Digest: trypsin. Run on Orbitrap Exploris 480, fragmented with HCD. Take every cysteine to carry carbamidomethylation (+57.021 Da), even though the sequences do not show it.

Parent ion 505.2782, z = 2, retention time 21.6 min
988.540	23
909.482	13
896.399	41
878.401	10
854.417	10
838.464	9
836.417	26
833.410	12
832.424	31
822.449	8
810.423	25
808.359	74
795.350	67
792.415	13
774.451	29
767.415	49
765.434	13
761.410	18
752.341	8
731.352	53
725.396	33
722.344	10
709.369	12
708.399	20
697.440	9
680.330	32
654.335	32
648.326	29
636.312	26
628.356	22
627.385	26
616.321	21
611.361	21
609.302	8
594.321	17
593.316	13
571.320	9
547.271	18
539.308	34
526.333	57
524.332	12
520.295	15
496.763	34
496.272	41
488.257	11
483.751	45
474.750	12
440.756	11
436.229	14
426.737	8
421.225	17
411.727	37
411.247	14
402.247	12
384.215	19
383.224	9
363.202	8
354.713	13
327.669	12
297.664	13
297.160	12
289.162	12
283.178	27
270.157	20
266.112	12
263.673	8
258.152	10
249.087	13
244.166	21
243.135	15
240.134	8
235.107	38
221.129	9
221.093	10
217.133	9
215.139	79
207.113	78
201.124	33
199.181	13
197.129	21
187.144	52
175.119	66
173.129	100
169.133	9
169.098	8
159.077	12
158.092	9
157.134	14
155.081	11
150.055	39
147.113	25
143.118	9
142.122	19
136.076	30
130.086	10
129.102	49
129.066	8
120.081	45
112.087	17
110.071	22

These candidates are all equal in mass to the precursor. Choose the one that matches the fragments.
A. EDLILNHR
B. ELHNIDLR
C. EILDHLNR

Option C. Compare the matched b and y ions: 4 for A, 6 for B and 11 for C.

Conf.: almost certain, 99%
Peak assignments: y1 +R at 175.119; y2 +N at 289.162; y3 +L at 402.247; y4 +H at 539.308; y4++ at 270.157; y5 +D at 654.335; y5++ at 327.669; y6 +L at 767.415; y6++ at 384.215; y7++ +I at 440.756; b2 +EI at 243.135; y1-NH3 at 158.092; a2 at 215.139; p-H2O++ at 496.272; p-NH3++ at 496.763; imm(H) at 110.071; imm(R-NH3) at 112.087
Looks chimeric with: LTDCVVM(ox)R [z=2] - y3 at 421.225; y4 at 520.295; y5 at 680.330; y6 at 795.350; y7 at 896.399